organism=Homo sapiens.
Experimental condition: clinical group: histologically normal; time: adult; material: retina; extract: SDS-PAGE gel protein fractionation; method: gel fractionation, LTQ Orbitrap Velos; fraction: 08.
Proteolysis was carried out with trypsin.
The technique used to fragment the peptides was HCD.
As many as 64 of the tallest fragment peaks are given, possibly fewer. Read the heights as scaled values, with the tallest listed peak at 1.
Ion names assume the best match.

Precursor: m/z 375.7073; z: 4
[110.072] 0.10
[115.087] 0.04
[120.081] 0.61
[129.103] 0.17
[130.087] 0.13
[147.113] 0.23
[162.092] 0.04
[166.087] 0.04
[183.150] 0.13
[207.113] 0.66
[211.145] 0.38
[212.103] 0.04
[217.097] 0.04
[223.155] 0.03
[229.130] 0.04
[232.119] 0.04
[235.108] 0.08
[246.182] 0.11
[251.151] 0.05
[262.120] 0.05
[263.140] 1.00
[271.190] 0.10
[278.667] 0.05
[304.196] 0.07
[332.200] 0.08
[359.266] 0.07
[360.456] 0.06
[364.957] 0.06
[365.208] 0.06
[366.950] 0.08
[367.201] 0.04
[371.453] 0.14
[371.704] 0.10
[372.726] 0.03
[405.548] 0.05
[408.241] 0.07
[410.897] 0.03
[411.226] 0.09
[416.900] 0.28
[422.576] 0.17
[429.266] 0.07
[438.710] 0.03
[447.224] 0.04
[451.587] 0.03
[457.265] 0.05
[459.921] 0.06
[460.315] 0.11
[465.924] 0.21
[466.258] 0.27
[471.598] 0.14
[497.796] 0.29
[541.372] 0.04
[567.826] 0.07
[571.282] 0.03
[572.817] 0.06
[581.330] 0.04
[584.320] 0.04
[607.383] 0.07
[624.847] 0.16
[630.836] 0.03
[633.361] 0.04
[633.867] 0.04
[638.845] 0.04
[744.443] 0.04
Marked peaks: {"imm H": 110.072, "imm F": 120.081, "y1-H2O": 129.103, "y1-NH3": 130.087, "y1": 147.113, "a2": 207.113, "b2-H2O": 217.097, "internal HL-CO": 223.155, "b2": 235.108, "y2": 246.182, "internal HL": 251.151, "y5++": 304.196, "y8+++": 332.200, "y3": 359.266, "prec-NH3++++": 371.453, "prec-NH3++++ iso1": 371.704, "y6++": 372.726, "y10+++": 422.576, "y7++": 429.266, "b7-NH3++": 438.710, "b7++": 447.224, "y4": 460.315, "y11+++": 471.598, "y8++": 497.796, "b9++": 571.282, "y5": 607.383, "y10-NH3++": 624.847, "y10++": 633.361, "y10++ iso1": 633.867, "y6": 744.443}
Best hit: SFN(+0.98)RHLHFTLVK
Confidence: almost certain, 99%
Modified residues: deamidation on N3
Chemical formula: C70H106N20O17
Calculated monoisotopic mass: 1498.8045 Da
Cleavages seen: 10 of 11
Measured neutral mass: 1498.800 Da